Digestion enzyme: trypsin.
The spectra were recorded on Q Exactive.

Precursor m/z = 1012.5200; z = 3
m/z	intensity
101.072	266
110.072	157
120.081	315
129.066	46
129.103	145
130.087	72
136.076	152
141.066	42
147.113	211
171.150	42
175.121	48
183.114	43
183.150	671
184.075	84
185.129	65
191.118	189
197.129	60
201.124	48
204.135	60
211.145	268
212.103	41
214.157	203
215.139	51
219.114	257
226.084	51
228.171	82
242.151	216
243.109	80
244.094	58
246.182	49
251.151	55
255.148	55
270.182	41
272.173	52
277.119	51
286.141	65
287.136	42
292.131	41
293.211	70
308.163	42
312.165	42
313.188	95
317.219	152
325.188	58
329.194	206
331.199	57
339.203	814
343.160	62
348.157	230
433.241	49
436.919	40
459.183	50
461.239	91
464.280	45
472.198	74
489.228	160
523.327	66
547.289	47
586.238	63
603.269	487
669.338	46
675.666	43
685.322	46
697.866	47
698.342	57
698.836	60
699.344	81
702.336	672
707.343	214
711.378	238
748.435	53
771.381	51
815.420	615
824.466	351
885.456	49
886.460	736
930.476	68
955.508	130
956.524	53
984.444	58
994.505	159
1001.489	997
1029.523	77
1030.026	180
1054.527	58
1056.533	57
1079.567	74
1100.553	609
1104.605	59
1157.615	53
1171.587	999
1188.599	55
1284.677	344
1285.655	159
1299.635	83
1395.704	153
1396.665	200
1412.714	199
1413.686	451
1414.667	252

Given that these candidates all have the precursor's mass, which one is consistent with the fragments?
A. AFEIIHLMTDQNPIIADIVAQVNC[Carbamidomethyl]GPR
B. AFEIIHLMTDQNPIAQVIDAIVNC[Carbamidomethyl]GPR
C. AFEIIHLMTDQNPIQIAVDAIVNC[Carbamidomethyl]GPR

Answer: C

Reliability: 0.99
Explained peaks:
mz,ion
175.121,y(1) +R
272.173,y(2) +P
329.194,y(3) +G
489.228,y(4) +C[Carbamidomethyl]
603.269,y(5) +N
702.336,y(6) +V
815.420,y(7) +I
886.460,y(8) +A
1001.489,y(9) +D
1100.553,y(10) +V
1284.677,y(12) +IA
1412.714,y(13) +Q
219.114,b(2) +AF
348.157,b(3) +E
461.239,b(4) +I
711.378,b(6) +IH
824.466,b(7) +L
955.508,b(8) +M
1171.587,b(10) +TD
1299.635,b(11) +Q
1413.686,b(12) +N
707.343,b(12)^2+
255.148,y(2)-NH3
312.165,y(3)-NH3
472.198,y(4)-NH3
586.238,y(5)-NH3
343.160,y(6)-NH3^2+
984.444,y(9)-NH3
1395.704,y(13)-NH3
697.866,y(13)-H2O^2+
1396.665,b(12)-NH3
698.342,b(12)-H2O^2+
698.836,b(12)-NH3^2+
191.118,a(2)
183.150,internal-PI-CO
185.129,internal-IA
211.145,internal-PI
212.103,internal-NP
214.157,internal-IQ-CO
242.151,internal-IQ
243.109,internal-QN
244.094,internal-DQ
251.151,internal-IH
277.119,internal-FE
286.141,internal-AVD
313.188,internal-QIA
325.188,internal-NPI
339.203,internal-PIQ
459.183,internal-TDQN
523.327,internal-PIQIA
101.072,Q immonium
110.072,H immonium
120.081,F immonium
699.344,b(12)-NH3^2+ M+1